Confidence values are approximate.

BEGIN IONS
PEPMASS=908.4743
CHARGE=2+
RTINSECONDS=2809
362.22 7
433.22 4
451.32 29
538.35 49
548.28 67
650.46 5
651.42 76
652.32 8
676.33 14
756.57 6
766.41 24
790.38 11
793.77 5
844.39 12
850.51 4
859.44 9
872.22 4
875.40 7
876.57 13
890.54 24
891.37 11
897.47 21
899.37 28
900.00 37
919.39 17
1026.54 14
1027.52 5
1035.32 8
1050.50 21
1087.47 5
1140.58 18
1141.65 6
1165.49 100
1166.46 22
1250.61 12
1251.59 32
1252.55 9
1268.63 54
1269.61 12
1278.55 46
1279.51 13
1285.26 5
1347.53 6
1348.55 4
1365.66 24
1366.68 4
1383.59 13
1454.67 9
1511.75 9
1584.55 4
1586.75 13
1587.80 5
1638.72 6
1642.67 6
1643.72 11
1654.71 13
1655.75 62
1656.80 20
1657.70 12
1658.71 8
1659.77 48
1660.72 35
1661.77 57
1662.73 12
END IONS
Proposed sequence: (tmtpro)-GADQNEMDISK(tmtpro) (99%)
Chemical formula: C63[13C]14H128N16[15N]4O27S; Calculated mass: 1814.9330 Da; Explained intensity: 61%; Backbone bonds with an ion: 10 of 10; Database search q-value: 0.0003; Protein's organism: Homo sapiens; Neutral mass: 1814.934 Da
Peaks accounted for:
  362.22 b1
  433.22 b2
  451.32 y1
  538.35 y2
  548.28 b3
  651.42 y3
  652.32 y3 isotope
  676.33 b4
  766.41 y4
  790.38 b5
  897.47 y5
  899.37 parent-H2O^2+
  919.39 b6
  1026.54 y6
  1027.52 y6 isotope
  1050.50 b7
  1140.58 y7
  1141.65 y7 isotope
  1165.49 b8
  1166.46 b8 isotope
  1250.61 y8-H2O or a9
  1251.59 y8-NH3
  1252.55 y8-NH3 isotope
  1268.63 y8
  1269.61 y8 isotope
  1278.55 b9
  1279.51 b9 isotope
  1347.53 b10-H2O
  1365.66 b10 or y9-H2O
  1383.59 y9
  1454.67 y10

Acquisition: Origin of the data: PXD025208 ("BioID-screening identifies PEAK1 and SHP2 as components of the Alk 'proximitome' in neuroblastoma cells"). Sample species: Homo sapiens. The study used BioID proximity labelling to identify proteins near the receptor tyrosine kinase ALK in neuroblastoma cells. Cells expressing inducible ALK-BirA* fusions were stimulated with ALKAL ligands with or without the ALK inhibitor lorlatinib. Biotinylated proteins were pulled down and quantified by TMT multiplexing. Sample conditions: strain: neuroblastoma cell line expressing inducible ALK-BirA*; material: cells; extract: streptavidin pull-down of biotinylated proteins. Proteins were digested with trypsin. Fragmentation by CID; spectra measured on Orbitrap Fusion Lumos. Expect fragment mass errors of up to 0.5 m/z.